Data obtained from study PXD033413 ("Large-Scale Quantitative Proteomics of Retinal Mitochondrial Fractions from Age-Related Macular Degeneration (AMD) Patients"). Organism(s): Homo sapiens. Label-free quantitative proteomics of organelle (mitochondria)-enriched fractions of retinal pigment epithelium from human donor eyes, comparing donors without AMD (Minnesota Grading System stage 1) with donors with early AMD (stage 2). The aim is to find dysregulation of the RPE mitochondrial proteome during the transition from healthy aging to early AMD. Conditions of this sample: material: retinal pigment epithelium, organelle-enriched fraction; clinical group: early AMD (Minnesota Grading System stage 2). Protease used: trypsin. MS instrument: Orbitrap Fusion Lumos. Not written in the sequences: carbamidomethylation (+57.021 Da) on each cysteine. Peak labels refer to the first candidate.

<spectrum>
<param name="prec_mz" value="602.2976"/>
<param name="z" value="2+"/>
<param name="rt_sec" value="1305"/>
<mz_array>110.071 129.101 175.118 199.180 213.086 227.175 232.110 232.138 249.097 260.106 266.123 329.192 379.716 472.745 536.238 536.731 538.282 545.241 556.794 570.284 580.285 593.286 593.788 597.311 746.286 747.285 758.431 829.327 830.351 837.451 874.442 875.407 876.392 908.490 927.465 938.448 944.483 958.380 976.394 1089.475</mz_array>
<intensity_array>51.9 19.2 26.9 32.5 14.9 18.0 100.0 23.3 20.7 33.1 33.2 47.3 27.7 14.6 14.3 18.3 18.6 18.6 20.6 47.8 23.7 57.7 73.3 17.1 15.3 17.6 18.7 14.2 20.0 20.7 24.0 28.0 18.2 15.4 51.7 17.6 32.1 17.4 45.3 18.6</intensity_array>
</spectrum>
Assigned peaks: 175.118 (y1+ +R); 232.138 (y2+ +G); 329.192 (y3+ +P); 758.431 (y7+); 379.716 (y7++); 944.483 (y9+ +GE); 472.745 (y9++); 260.106 (b2+ +CV); 875.407 (b8+); 927.465 (y9-NH3+); 232.110 (a2+); 593.286 (p-H2O++); 593.788 (p-NH3++)
Rank 1: CVGETATRPGR 0.99
Modifications: only the fixed ones
Calculated monoisotopic mass: 1202.5826 Da
Mass error: -1.6 ppm
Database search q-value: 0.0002
Protein match: Prolyl 3-hydroxylase 3 (P3H3, Q8IVL6)
Taxon: Homo sapiens